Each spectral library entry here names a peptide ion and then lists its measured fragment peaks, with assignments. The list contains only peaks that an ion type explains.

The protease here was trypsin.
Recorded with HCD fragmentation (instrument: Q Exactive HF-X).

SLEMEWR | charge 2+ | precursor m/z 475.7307
102.0568 4 imm E
104.0545 3 imm M
158.0949 4 y1-NH3
159.0936 10 imm W
173.1308 100 a2
175.1213 17 y1
201.1259 23 b2
330.1694 3 b3
344.1746 4 y2-NH3
361.2025 21 y2
490.2470 8 y3
621.2889 24 y4
732.3216 9 y5-H2O
750.3328 54 y5
Posterior probability: 99%

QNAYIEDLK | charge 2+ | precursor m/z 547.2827
101.0726 26 a1
129.1041 75 y1-H2O
130.0882 32 y1-NH3
136.0775 100 imm Y
147.1147 86 y1
225.1015 21 b2-H2O
226.0849 41 b2-NH3
260.2001 98 y2
297.1230 40 b3-NH3
358.1648 25 int. IED
375.2281 23 y3
504.2717 54 y4
538.2814 50 prec-H2O++
617.3586 79 y5
780.4235 43 y6
816.3627 44 b7-H2O
851.4603 32 y7
Posterior probability: 90%